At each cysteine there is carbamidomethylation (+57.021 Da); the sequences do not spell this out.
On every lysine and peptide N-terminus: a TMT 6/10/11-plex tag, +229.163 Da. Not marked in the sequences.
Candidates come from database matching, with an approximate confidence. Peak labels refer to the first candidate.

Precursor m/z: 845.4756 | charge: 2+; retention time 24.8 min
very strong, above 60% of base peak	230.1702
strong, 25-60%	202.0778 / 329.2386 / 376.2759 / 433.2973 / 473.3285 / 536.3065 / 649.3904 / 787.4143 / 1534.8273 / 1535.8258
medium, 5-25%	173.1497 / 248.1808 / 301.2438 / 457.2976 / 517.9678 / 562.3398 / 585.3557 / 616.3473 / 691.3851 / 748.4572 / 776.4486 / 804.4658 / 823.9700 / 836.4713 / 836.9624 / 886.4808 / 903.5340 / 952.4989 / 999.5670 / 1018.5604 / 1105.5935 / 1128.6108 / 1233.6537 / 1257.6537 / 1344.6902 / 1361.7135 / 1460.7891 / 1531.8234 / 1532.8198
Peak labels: 376.2759 is y1 | 433.2973 is y2 | 562.3398 is y3 | 691.3851 is y4 | 804.4658 is y5 | 903.5340 is y6 | 1018.5604 is y7 | 1105.5935 is y8 | 1233.6537 is y9 | 1361.7135 is y10 | 329.2386 is b1 | 457.2976 is b2 | 585.3557 is b3 | 787.4143 is b5 | 886.4808 is b6 | 999.5670 is b7 | 1128.6108 is b8 | 1257.6537 is b9 | 1344.6902 is y10-17 | 301.2438 is a1 | 836.4713 is p-18^2 | 836.9624 is p-17^2 | 230.1702 is whole tag
Peptide: VQQSDVLEEGK, 0.99
Calculated mass: 1688.9351 Da
Error: +0.9 ppm
Bonds covered: 10 of 10
Measured neutral mass: 1688.937 Da

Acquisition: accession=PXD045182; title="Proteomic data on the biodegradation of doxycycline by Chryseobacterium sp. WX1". The sample is from Chryseobacterium sp. P567. The sample: strain: WX1; material: cells; time: 24 h; medium: doxycycline degradation medium. Proteins were proteolysed with trypsin. The peptide ions were fragmented by HCD; the mass spectrometer was Orbitrap Exploris 480.